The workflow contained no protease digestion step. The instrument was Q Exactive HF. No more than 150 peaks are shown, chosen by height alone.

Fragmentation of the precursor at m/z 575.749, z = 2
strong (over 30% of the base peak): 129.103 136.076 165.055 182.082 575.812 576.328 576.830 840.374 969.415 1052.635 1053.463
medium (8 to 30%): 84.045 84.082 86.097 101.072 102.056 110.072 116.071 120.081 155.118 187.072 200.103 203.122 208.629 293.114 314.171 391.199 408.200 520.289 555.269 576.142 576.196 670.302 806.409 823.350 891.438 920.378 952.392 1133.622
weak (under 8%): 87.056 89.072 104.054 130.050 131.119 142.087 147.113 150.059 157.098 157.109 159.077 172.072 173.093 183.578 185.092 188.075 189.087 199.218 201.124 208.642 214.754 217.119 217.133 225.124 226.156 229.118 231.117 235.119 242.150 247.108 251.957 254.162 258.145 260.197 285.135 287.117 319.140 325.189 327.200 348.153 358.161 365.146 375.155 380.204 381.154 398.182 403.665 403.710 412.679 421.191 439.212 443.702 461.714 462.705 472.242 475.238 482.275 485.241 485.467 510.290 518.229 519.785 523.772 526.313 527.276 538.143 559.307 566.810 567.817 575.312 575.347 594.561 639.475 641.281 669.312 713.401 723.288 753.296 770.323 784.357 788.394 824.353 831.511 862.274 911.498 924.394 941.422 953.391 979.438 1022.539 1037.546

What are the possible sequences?
AQAHFNNGEY
ID confidence: high

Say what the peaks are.
y1 = 182.082, Imm-Y = 136.076, b8 = 840.374, b9 = 969.415, Imm-E = 102.056, Imm-H = 110.072, y2-H2O = 293.114, b9-NH3 = 952.392, b4 = 408.200, b8-NH3 = 823.350, Imm-E-H2O = 84.045, b5 = 555.269, Imm-F = 120.081, Imm-Q = 101.072, b2 = 200.103, a9 = 941.422, a5 = 527.276, b6 = 669.312, a4 = 380.204, Imm-N = 87.056, b8-NH3 M+1 = 824.353, b9-NH3 M+1 = 953.391

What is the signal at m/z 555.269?
The peak at m/z 555.269 belongs to b5, i.e. the first 5 residues (AQAHF), charge 1+.

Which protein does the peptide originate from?
Tetratricopeptide repeat protein 32 (TTC32, Q5I0X7), residues 15 to 24.

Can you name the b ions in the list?
b2, b4, b5, b6, b8 and b9.